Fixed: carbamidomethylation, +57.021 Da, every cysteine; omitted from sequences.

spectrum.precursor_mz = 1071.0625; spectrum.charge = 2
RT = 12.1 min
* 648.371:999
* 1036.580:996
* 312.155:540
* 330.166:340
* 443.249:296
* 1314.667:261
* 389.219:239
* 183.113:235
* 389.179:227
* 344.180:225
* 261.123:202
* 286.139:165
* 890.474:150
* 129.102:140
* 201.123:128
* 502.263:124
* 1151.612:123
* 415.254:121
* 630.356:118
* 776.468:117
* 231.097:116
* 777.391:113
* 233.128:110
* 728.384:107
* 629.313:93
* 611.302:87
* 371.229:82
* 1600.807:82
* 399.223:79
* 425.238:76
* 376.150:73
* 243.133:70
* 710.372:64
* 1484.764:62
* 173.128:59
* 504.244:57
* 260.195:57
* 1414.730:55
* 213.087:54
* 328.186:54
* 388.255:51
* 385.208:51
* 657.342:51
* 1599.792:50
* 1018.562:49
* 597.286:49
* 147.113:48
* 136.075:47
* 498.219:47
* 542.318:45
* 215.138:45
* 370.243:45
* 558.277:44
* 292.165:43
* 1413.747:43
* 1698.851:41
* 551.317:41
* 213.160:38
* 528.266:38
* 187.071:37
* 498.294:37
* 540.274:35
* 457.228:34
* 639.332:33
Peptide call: VTELVDAVYDPYKPYQLK
Match probability: 99%
PTMs: none; Share of listed intensity explained: 90%; Precursor neutral mass: 2140.110 Da; Residues whose order the peaks leave open: V1-T2, P11-Y12
Annotated peaks:
147.113: y1 +K
260.195: y2 +L
388.255: y3 +Q
551.317: y4 +Y
648.371: y5 +P
776.468: y6 +K
1036.580: y8 +PY
1151.612: y9 +D
1314.667: y10 +Y
1413.747: y11 +V
1484.764: y12 +A
1599.792: y13 +D
1698.851: y14 +V
201.123: b2 +VT
330.166: b3 +E
443.249: b4 +L
542.318: b5 +V
657.342: b6 +D
728.384: b7 +A
129.102: y1-H2O
370.243: y3-H2O
371.229: y3-NH3
183.113: b2-H2O
312.155: b3-H2O
425.238: b4-H2O
639.332: b6-H2O
710.372: b7-H2O
173.128: a2
415.254: a4
187.071: DA internal
213.087: DP internal
213.160: LV internal
215.138: EL-CO internal
231.097: TE internal
233.128: PY-CO internal
243.133: EL internal
261.123: PY internal
286.139: VDA internal
292.165: YK internal
328.186: LVD internal
344.180: TEL internal
376.150: YDP internal
385.208: VDAV internal
389.179: PYQ internal
389.219: PYK internal
399.223: LVDA internal
457.228: ELVD internal
502.263: PYQL internal
504.244: DPYK internal
777.391: PYKPYQ internal
136.075: imm Y
1600.807: y13 isotope

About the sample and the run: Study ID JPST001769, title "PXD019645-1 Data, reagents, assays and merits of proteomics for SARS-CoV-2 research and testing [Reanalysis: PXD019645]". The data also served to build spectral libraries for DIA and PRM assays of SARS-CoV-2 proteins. The peptides result from digestion with trypsin. What were the spectra measured on? Orbitrap Fusion Lumos.